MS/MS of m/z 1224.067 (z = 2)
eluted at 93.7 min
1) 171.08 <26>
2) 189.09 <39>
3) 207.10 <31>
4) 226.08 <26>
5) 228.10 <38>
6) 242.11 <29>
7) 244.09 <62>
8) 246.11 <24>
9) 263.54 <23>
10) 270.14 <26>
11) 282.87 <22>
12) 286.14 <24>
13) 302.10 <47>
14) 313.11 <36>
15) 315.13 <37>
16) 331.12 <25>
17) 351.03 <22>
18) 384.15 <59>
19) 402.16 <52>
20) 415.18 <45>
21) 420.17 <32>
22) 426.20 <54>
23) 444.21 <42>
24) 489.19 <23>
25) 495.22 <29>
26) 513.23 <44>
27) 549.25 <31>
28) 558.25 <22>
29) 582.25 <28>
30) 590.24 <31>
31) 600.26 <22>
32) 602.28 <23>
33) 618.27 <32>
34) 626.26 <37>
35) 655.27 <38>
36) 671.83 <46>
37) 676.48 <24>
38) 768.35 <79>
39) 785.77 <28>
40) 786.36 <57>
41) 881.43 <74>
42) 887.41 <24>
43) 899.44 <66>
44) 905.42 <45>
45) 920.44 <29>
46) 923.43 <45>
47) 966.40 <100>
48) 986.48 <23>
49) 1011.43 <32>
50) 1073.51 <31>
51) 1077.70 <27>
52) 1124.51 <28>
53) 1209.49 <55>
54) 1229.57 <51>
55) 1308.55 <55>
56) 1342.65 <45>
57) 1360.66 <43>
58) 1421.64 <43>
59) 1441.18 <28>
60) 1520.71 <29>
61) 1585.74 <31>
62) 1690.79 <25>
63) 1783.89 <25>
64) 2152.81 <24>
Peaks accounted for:
  207.10 y_2+ +ST
  626.26 y_7+
  786.36 b_9+
  899.44 b_10+ +I
  986.48 b_11+ +S
  1073.51 b_12+ +S
  1360.66 b_15+ +SSL
  189.09 y_2-H2O+
  768.35 b_9-H2O+
  881.43 b_10-H2O+
  1229.57 b_14-H2O+
  1342.65 b_15-H2O+
  1690.79 b_19-H2O+
  226.08 GEG-H2O internal
  228.10 SSA-H2O internal
  244.09 GEG internal
  246.11 SSA internal
  286.14 LDG internal
  302.10 DGE internal
  415.18 LDGE internal
Sequence: LLDGEGGGSISSSSLSSSSLSSSSAST
ID confidence: 90%
Close rivals: -
Intensity explained: 36%
From protein: Keratin, type I cytoskeletal 13-like (LOC115575999, A0A671WEC4)
Protein's organism: Sparus aurata
Specificity: one end was not made by the enzyme
Order not fixed by the main ion series: L1-S9, S13-L15, S16-L20, S21-A25, S26-T27

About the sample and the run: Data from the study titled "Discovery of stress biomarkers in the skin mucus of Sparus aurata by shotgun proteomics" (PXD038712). Organism of origin: Sparus aurata. The sample: material: skin mucus; treatment: hypoxia. The proteins were cleaved with trypsin. The data come from Q Exactive.